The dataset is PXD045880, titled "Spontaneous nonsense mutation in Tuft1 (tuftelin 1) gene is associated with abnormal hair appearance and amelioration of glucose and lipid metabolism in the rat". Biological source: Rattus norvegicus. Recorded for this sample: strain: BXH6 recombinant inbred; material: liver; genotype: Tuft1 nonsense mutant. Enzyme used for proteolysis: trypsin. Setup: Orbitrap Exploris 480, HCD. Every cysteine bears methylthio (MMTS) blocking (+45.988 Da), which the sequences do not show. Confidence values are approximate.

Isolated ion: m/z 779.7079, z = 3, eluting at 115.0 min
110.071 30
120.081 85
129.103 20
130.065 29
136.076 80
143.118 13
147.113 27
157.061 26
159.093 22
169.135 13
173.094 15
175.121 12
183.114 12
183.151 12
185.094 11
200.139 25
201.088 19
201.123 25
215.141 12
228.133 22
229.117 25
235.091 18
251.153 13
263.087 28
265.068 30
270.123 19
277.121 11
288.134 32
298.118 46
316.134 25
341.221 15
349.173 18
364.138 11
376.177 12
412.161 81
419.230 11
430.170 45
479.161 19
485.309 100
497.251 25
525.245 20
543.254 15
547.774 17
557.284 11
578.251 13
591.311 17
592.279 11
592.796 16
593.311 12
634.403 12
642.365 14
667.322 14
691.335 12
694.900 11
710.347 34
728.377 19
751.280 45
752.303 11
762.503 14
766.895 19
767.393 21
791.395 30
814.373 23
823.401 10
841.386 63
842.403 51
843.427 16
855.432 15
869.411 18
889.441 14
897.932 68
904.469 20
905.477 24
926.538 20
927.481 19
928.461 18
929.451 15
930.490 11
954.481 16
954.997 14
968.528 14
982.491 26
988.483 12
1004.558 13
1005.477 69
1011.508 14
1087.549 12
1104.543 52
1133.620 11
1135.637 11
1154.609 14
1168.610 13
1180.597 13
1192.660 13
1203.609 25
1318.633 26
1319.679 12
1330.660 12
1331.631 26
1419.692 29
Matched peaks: 110.071 [imm(H)]; 129.103 [y1-H2O]; 136.076 [imm(Y)]; 147.113 [y1]; 159.093 [imm(W)]; 173.094 [int TA]; 200.139 [int NI-CO]; 215.141 [int IT]; 228.133 [int NI]; 263.087 [int LC]; 288.134 [a2]; 298.118 [b2-H2O]; 316.134 [b2]; 341.221 [int NIL]; 364.138 [int CIT]; 412.161 [b3-H2O]; 419.230 [y4]; 430.170 [b3]; 479.161 [int CITD]; 525.245 [b4-H2O]; 543.254 [b4]; 591.311 [y6]; 593.311 [y11-H2O++]; 710.347 [y13++]; 728.377 [y7]; 766.895 [y14++]; 767.393 [y14++ M+1]; 841.386 [y15++]; 842.403 [y8]; 897.932 [y16++]; 954.481 [y17++]; 1005.477 [y9]; 1011.508 [y18++]; 1104.543 [y10]; 1203.609 [y11]; 1318.633 [y12]; 1419.692 [y13]
Leading candidate: EWNILCITDVVYNHTAANSK [99%]
PTMs: only the fixed ones
Chemical formula: C102H157N27O32S2
Calculated mass: 2336.0929 Da
Precursor error: +3.8 ppm
Matched intensity: 49%
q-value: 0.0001
Source protein: Glycogen debranching enzyme (Agl, A6HVA9)
Organism: Rattus norvegicus
Observed mass: 2336.102 Da
Order not fixed by the main ion series: E1-W2, T15-A16, A17-S19